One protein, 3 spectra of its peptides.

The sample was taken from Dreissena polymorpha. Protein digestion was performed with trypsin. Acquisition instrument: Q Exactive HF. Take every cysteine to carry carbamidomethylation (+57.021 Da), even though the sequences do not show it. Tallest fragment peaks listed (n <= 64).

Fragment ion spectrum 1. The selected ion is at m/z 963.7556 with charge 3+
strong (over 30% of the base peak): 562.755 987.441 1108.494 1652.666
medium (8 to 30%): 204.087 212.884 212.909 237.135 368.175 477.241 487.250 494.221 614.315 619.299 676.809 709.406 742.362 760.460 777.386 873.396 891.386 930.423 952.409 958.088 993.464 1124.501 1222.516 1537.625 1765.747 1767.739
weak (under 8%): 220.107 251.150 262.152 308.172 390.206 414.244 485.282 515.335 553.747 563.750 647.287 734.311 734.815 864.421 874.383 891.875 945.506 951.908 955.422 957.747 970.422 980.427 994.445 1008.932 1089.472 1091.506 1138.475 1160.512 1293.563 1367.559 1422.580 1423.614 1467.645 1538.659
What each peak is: 262.152 y2 +SR, 390.206 y3 +Q, 477.241 y4 +S, 742.362 y6 +QH, 873.396 y7 +M, 930.423 y8 +G, 987.441 y9 +G, 494.221 y9^2, 1124.501 y10 +H, 562.755 y10^2, 619.299 y11^2 +L, 676.809 y12^2 +D, 1467.645 y13 +D, 734.311 y13^2, 891.386 y16^2 +NAE, 414.244 b4, 485.282 b5 +A, 614.315 b6 +E, 777.386 b7 +Y, 864.421 b8 +S, 993.464 b9 +E, 1108.494 b10 +D, 1222.516 b11 +N, 1293.563 b12 +A, 647.287 b12^2, 1537.625 b14 +ED, 1652.666 b15 +D, 1765.747 b16 +L, 951.908 b17^2 +H, 980.427 b18^2 +G, 1008.932 b19^2 +G, 1138.475 b21^2 +MQ, 970.422 y9-NH3, 553.747 y10-H2O^2, 874.383 b16-H2O^2, 957.747 parent-H2O^3, 958.088 parent-NH3^3, 251.150 int(LH), 308.172 int(LHG), 734.815 y13^2 M+1, 952.409 b17^2 M+1
Proposed sequence: RSGIAEYSEDNAEDDLHGGMQHSQSR, probability 99%

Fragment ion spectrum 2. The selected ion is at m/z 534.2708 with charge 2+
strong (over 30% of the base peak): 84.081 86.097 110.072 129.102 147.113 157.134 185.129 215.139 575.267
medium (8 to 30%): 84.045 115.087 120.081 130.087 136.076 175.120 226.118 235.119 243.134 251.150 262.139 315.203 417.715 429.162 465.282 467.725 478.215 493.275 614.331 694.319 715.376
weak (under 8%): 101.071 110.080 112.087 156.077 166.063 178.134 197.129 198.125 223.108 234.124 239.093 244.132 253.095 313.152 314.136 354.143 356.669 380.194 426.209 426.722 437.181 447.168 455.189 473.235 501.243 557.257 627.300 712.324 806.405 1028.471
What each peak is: 147.113 y1 +K, 262.139 y2 +D, 478.215 y4 +TD, 575.267 y5 +P, 712.324 y6 +H, 356.669 y6^2, 243.134 b2 +LE, 493.275 b4 +IH, 806.405 b7 +PTD, 129.102 y1-H2O, 130.087 y1-NH3, 244.132 y2-H2O, 557.257 y5-H2O, 694.319 y6-H2O, 215.139 a2, 465.282 a4, 235.119 int(HP), 251.150 int(IH), 314.136 int(PTD), 380.194 int(EIH), 429.162 int(PTDD), 84.045 imm E-H2O, 84.081 imm K-NH3, 86.097 imm L/I, 110.072 imm H
Proposed sequence: LEIHPTDDK, probability 99%

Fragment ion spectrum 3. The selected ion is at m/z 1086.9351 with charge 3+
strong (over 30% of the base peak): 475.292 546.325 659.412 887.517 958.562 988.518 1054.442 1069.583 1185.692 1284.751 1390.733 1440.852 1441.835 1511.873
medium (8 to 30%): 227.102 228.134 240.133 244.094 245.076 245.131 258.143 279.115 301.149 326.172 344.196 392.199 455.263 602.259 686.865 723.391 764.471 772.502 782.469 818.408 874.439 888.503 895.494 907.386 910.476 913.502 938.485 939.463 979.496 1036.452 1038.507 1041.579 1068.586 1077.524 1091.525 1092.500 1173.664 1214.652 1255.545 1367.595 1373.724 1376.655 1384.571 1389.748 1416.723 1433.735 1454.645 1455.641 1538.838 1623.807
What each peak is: 475.292 y4, 546.325 y5 +A, 659.412 y6 +L, 772.502 y7 +I, 887.517 y8 +D, 958.562 y9 +A, 1185.692 y11 +VQ, 1284.751 y12 +V, 1440.852 y14 +GV, 1511.873 y15 +A, 782.469 b7, 913.502 b8 +M, 1173.664 b10 +FL, 1389.748 b12 +TD, 874.439 b16^2, 938.485 b18^2 +AG, 258.143 y2-NH3, 1068.586 y10-H2O, 1069.583 y10-NH3, 455.263 b4-H2O, 228.134 b4-H2O^2, 764.471 b7-H2O, 895.494 b8-H2O, 686.865 b12-NH3^2, 979.496 b19-NH3^2, 245.131 int(IM), 279.115 int(MF), 301.149 int(ATAG), 392.199 int(IMF)
Proposed sequence: ESKKPVIMFLTDGEATAGVVVQADILASIQK, probability 90%

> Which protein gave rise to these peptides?
Uncharacterized protein (DPMN_117771, A0A9D4JPL9).

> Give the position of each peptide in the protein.
ESKKPVIMFLTDGEATAGVVVQADILASIQK (372-402), RSGIAEYSEDNAEDDLHGGMQHSQSR (604-629), LEIHPTDDK (846-854).

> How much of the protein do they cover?
Residues covered: 66; residues in the protein: 884; coverage: 7%.